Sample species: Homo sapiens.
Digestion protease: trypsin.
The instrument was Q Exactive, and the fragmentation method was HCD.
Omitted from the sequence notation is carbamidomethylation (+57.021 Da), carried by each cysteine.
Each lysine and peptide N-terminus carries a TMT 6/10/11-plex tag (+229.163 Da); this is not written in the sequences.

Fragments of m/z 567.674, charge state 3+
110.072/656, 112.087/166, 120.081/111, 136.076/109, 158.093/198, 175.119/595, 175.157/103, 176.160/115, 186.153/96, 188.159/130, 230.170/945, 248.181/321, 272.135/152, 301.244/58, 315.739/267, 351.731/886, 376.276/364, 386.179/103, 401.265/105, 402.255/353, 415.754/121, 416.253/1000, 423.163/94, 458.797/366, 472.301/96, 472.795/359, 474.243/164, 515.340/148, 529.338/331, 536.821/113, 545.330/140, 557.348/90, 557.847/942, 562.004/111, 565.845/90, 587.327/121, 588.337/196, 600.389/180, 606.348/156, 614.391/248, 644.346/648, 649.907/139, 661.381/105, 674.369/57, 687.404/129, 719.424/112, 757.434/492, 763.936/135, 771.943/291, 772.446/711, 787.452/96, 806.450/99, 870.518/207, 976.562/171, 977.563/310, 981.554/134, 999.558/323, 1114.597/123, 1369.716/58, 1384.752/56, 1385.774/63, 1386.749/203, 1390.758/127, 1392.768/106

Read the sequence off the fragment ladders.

The precursor ion at m/z 567.674 carries charge 3+, so its neutral mass is 1700.000 Da.

y series read C-terminus first; origin at water plus a proton (19.018):
y1 175.119: +156.101 = R
y? 474.243: +299.124 = a gap (residues unknown)
y? 587.327: +113.084 = L/I
y? 644.346: +57.019 = G
y? 757.434: +113.088 = L/I
y? 870.518: +113.084 = L/I
y? 999.558: +129.040 = E
y? 1114.597: +115.039 = D
End of the y ladder to MH+: 586.41 = K(+229.16) with the terminal +229.16

These steps get as far as KDELLGL<gap 299.124>R, leaving the gaps open. Read L as L or I.

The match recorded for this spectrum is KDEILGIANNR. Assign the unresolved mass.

The gap of 299.124 is ANN, calculated 299.123.
Its calculated mass is 1699.999 Da, and the precursor gives 1700.000.

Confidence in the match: firm
Peak assignments: 175.119 -> y1; 474.243 -> y4; 587.327 -> y5; 644.346 -> y6; 757.434 -> y7; 870.518 -> y8; 999.558 -> y9; 1114.597 -> y10; 351.731 -> b2++; 416.253 -> b3++; 472.795 -> b4++; 529.338 -> b5++; 557.847 -> b6++; 614.391 -> b7++; 649.907 -> b8++; 158.093 -> y1-NH3; 272.135 -> y2-NH3; 386.179 -> y3-NH3; 981.554 -> y9-H2O; 562.004 -> precursor-NH3+++; 112.087 -> imm(R-NH3); 230.170 -> intact tag